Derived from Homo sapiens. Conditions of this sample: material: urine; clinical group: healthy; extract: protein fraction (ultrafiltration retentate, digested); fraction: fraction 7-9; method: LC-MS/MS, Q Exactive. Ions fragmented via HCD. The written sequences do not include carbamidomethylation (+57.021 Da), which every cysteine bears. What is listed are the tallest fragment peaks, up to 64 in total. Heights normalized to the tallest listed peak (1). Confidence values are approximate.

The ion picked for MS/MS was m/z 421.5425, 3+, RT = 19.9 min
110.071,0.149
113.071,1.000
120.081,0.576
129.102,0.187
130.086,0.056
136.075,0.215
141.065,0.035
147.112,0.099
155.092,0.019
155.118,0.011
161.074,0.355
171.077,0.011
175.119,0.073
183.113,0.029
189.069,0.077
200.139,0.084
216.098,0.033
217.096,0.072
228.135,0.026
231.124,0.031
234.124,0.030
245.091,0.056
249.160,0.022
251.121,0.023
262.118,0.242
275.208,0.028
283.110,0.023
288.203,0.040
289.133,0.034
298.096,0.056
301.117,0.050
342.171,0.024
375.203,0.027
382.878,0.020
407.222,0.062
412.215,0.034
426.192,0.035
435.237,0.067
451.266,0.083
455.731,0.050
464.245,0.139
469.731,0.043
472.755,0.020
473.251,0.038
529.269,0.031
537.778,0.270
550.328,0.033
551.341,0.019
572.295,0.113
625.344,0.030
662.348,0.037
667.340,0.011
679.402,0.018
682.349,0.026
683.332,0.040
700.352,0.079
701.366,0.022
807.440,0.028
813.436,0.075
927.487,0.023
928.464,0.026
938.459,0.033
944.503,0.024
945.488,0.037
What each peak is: y1 +K = 147.112, y2 +K = 275.208, y3 +C = 435.237, y4 +H = 572.295, y5 +Q = 700.352, y6 +I = 813.436, y6^2 = 407.222, y7 +N = 927.487, y7^2 = 464.245, y8^2 +F = 537.778, b2 +GM = 189.069, y1-18 = 129.102, y1-17 = 130.086, y5-17 = 683.332, y5-17^2 = 342.171, y7-17^2 = 455.731, y8-17^2 = 529.269, a2 = 161.074, int(NI-28) = 200.139, int(NI) = 228.135, int(FN-28) = 234.124, int(FN) = 262.118, int(CK) = 289.133, int(HC) = 298.096, int(FNI) = 375.203, int(HCK) = 426.192, imm(H) = 110.071, imm(F) = 120.081
Top hit: GMFNIQHCKK
Probability: 99%
Lower-ranked matches: none in contention
Molecular formula: C54H87N17O14S2
Theoretical neutral mass: 1261.6060 Da
Intensity explained: 57%
Backbone bonds with an ion: 8 of 9
Protein: Alpha-1-antitrypsin (SERPINA1, P01009)